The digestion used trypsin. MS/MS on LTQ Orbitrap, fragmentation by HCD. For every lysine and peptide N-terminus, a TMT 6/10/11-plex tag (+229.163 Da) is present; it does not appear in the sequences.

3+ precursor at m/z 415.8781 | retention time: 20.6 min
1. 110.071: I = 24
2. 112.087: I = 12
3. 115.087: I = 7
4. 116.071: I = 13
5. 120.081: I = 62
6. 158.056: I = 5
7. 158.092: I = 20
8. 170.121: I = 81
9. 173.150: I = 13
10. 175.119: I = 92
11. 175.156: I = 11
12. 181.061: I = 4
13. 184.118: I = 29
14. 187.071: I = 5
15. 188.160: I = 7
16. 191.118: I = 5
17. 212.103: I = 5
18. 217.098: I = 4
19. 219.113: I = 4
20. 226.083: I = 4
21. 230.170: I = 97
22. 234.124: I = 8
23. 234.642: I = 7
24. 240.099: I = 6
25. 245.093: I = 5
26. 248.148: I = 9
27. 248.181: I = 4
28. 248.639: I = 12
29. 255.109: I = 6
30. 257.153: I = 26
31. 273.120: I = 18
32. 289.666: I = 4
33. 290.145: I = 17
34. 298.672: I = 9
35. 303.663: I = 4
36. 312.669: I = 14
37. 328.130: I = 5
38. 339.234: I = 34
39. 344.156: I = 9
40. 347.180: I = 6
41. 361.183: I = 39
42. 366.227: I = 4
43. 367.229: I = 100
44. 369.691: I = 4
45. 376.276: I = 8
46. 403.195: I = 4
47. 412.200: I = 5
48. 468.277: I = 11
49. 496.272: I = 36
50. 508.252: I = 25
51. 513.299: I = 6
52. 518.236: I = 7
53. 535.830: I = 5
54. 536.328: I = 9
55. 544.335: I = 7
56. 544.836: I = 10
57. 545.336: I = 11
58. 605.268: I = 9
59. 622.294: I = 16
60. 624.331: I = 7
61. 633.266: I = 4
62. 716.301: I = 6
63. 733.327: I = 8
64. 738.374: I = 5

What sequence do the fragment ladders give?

The 3+ precursor at m/z 415.8781 corresponds to a neutral mass of 1244.612 Da.

Take water plus a proton (19.018) as the start and read the y series from the C-terminus:
y1 175.119: +156.101 = R
y2 290.145: +115.026 = D
y3 361.183: +71.038 = A
y4 508.252: +147.069 = F
y5 622.294: +114.042 = N
Difference between MH+ and the last y ion: 623.33 = a stretch of undetermined residues

Here is the b series, read from the N-terminus and starting from a proton (1.007):
b1 367.229: +366.222 = H with the terminal +229.16
b2 496.272: +129.043 = E
b3 624.331: +128.059 = Q
b4 738.374: +114.043 = N

With a calculated mass of 1244.610 Da, HEQNFADR is the matched peptide.

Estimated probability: 99%
Ions assigned:
| m/z | ion |
|---|---|
| 110.071 | imm. H |
| 112.087 | imm. R-17 |
| 120.081 | imm. F |
| 158.092 | y1-17 |
| 175.119 | y1 |
| 184.118 | b1(2+) |
| 187.071 | internal AD |
| 191.118 | internal FA-28 |
| 219.113 | internal FA |
| 230.170 | whole tag |
| 248.639 | b2(2+) |
| 273.120 | y2-17 |
| 290.145 | y2 |
| 303.663 | b3-18(2+) |
| 312.669 | b3(2+) |
| 339.234 | a1 |
| 344.156 | y3-17 |
| 361.183 | y3 |
| 367.229 | b1 |
| 369.691 | b4(2+) |
| 468.277 | a2 |
| 496.272 | b2 |
| 508.252 | y4 |
| 605.268 | y5-17 |
| 622.294 | y5 |
| 624.331 | b3 |
| 733.327 | y6-17 |
| 738.374 | b4 |